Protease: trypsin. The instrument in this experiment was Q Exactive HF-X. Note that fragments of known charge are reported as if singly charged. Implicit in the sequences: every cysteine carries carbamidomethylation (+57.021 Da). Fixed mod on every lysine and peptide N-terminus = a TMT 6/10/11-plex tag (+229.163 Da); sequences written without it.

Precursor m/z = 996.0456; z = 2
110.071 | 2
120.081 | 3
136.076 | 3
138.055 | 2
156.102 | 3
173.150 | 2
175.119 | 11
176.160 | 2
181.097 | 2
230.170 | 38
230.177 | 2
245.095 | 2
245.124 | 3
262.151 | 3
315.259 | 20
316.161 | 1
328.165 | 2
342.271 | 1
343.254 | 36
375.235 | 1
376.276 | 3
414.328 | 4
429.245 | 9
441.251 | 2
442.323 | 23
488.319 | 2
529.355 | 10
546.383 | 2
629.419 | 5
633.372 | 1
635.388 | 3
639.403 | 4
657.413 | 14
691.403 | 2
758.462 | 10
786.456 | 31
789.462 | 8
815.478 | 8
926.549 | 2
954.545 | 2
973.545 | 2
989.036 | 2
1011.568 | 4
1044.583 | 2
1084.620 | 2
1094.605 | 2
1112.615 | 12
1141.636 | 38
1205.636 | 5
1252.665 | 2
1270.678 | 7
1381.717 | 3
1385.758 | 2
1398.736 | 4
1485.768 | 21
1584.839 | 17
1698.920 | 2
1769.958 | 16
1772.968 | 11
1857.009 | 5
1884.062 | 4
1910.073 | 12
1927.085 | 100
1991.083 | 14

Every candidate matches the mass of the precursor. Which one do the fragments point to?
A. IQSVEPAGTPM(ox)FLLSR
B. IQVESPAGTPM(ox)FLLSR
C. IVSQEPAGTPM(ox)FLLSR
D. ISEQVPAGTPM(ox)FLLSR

Option: C; peptide: IVSQEPAGTPM(ox)FLLSR.

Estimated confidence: near certain, 99%
Peak assignments:
175.119  y1
262.151  y2
375.235  y3
488.319  y4
635.388  y5
1205.636  y11
343.254  b1
442.323  b2
529.355  b3
657.413  b4
786.456  b5
954.545  b7
1011.568  b8
1112.615  b9
245.124  y2-NH3
815.478  y7-CH4SO
973.545  y9-CH4SO
1044.583  y10-CH4SO
1141.636  y11-CH4SO
1270.678  y12-CH4SO
1398.736  y13-CH4SO
1584.839  y15-CH4SO
639.403  b4-H2O
1094.605  b9-H2O
1485.768  b12-H2O
315.259  a1
414.328  a2
629.419  a4
758.462  a5
926.549  a7
1084.620  a9
1991.083  precursor
120.081  imm F
230.170  tag ion